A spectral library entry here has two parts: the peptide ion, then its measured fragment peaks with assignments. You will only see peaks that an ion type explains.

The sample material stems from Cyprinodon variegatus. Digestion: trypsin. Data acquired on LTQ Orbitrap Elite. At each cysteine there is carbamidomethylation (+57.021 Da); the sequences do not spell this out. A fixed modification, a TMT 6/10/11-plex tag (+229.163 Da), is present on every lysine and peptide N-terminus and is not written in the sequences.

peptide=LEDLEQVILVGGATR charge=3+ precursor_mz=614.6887
101.071 141 Imm-Q
102.055 182 Imm-E
175.119 166 y1
193.610 100 y4-H2O^2+
258.157 150 y2-H2O
461.247 229 y5
560.316 213 y6
587.324 999 b3
673.399 404 y7
700.408 376 b4
786.480 192 y8
829.446 664 b5
957.509 548 b6
Est. probability: 0.99

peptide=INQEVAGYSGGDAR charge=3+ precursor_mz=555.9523
101.071 56 Imm-Q
102.055 220 Imm-E
112.087 56 Imm-R-NH3
136.076 999 Imm-Y
158.093 61 y1-NH3
175.119 207 y1
230.170 433 cleaved tag
246.156 473 y2
315.259 87 a1
343.254 233 b1
457.298 353 b2
475.225 201 y5
562.259 317 y6
585.356 426 b3
686.401 238 a4
714.398 685 b4
725.319 142 y7
782.339 263 y8
853.381 232 y9
941.524 105 b7
Est. probability: 0.99

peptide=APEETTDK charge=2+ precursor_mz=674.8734
230.171 999 cleaved tag
273.213 344 a1
301.208 354 b1
356.145 61 internal PEE
376.276 337 y1
398.261 15 b2
457.192 25 internal PEET
491.304 79 y2
499.308 28 a3
527.303 73 b3
592.351 97 y3
628.349 32 a4
656.346 59 b4
673.269 27 internal PEETTD
693.399 85 y4
757.390 36 b5
822.441 81 y5
951.476 62 y6
973.463 71 b7
1030.518 16 y7-H2O
1048.536 308 y7
Est. probability: 0.99

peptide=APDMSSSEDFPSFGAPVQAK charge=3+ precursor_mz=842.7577
101.071 45 Imm-Q
120.081 619 Imm-F
157.097 174 internal PS-CO
167.082 157 internal PS-H2O
169.134 291 internal PV-CO
185.092 222 internal PS
189.087 62 internal SE-CO
197.128 95 internal PV
205.097 54 internal FG
207.113 101 internal SF-CO
213.087 68 internal PD
217.082 74 internal SE
226.118 36 internal GAP
228.135 47 internal VQ
230.170 531 cleaved tag
235.108 47 internal SF
273.213 133 a1
292.129 66 internal SFG
301.207 325 b1
314.150 69 internal FPS-H2O
325.187 172 internal PVQ
332.108 98 internal SED
332.160 69 internal FPS
376.276 404 y1
386.248 39 y5^2+
389.183 67 internal PSFG
447.313 574 y2
513.287 657 b3
558.343 92 y3-NH3
575.372 644 y3
644.328 307 b4
674.440 213 y4
703.363 49 a5
713.349 101 b5-H2O
731.360 261 b5
754.462 33 y5-NH3
771.492 975 y5
790.398 171 a6
800.381 75 b6-H2O
818.389 251 b6
887.406 106 b7-H2O
899.552 157 y7
905.416 59 b7
1034.458 79 b8
1131.475 92 b9-H2O
1149.491 999 b9
1230.705 37 y10
1296.554 116 b10
Est. probability: 0.99

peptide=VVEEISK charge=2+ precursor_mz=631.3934
230.170 999 cleaved tag
301.244 302 a1
329.239 395 b1
358.160 49 internal VEE
376.276 146 y1
400.312 38 a2
428.307 132 b2
463.308 179 y2
529.354 48 a3
557.349 168 b3
576.392 120 y3
658.398 104 a4
686.392 325 b4
705.435 119 y4
771.479 51 a5
799.473 104 b5
816.463 19 y5-H2O
834.477 151 y5
886.510 59 b6
915.540 12 y6-H2O
933.543 192 y6
1261.778 456 parent
Est. probability: 0.99

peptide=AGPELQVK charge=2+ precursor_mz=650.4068
101.071 48 Imm-Q
102.055 18 Imm-E
230.170 999 cleaved tag
273.212 240 a1
301.207 253 b1
330.234 51 a2
358.229 195 b2
376.276 351 y1
455.283 23 b3
475.344 180 y2
556.329 136 a4
584.324 299 b4
586.378 33 y3-NH3
603.403 171 y3
669.413 129 a5
697.407 195 b5
716.487 100 y4
797.473 83 a6
825.466 236 b6
896.536 35 a7
924.534 72 b7
942.581 72 y6
999.603 144 y7
1299.802 505 parent
Est. probability: 0.99